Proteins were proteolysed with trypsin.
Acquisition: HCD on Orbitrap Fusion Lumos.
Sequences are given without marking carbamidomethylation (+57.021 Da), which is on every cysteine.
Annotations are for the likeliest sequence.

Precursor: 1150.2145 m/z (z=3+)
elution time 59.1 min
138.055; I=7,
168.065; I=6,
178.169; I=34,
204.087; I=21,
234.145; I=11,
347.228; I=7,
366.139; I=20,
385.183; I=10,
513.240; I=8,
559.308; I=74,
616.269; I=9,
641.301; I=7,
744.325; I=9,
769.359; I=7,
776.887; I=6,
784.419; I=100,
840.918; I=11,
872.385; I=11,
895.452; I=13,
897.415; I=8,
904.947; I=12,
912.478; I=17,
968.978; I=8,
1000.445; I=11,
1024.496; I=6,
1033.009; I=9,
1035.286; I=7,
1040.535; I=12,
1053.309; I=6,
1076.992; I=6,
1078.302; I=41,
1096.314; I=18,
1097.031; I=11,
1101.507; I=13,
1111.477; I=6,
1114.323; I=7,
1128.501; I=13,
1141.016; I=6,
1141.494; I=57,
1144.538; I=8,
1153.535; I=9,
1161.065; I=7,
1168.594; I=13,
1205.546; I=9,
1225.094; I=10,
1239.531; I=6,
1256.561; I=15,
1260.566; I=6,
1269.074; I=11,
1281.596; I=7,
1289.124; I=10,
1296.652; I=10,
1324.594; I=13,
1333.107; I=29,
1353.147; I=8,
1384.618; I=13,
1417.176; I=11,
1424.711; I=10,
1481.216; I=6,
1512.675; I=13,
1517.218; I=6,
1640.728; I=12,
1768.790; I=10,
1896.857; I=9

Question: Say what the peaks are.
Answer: 234.145 [y2]; 347.228 [y3]; 559.308 [y5]; 784.419 [y7]; 912.478 [y8]; 1040.535 [y9]; 1168.594 [y10]; 1296.652 [y11]; 1424.711 [y12]; 776.887 [y13^2]; 840.918 [y14^2]; 904.947 [y15^2]; 968.978 [y16^2]; 1033.009 [y17^2]; 1097.031 [y18^2]; 1161.065 [y19^2]; 1225.094 [y20^2]; 1289.124 [y21^2]; 1353.147 [y22^2]; 1417.176 [y23^2]; 1481.216 [y24^2]; 616.269 [b7]; 744.325 [b8]; 872.385 [b9]; 1000.445 [b10]; 1128.501 [b11]; 1256.561 [b12]; 1384.618 [b13]; 1512.675 [b14]; 1640.728 [b15]; 1768.790 [b16]; 1896.857 [b17]; 895.452 [y8-17]; 1024.496 [y17-17^2]; 1111.477 [b11-17]; 1239.531 [b12-17]; 1144.538 [parent-17^3]; 385.183 [internal QQQ]; 513.240 [internal QQQQ]

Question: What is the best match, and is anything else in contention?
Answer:
1) GSASNAQQQQQQQQQQQQQQQQQPQPDLSK (99%)

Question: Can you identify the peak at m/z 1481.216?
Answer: The peak at m/z 1481.216 comes from y24^2, that is, the last 24 residues (QQQQQQQQQQQQQQQQQPQPDLSK), charge 2+.

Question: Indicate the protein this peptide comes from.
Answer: Glucocorticoid receptor (Nr3c1, P06537, Mus musculus), residues 69 to 98.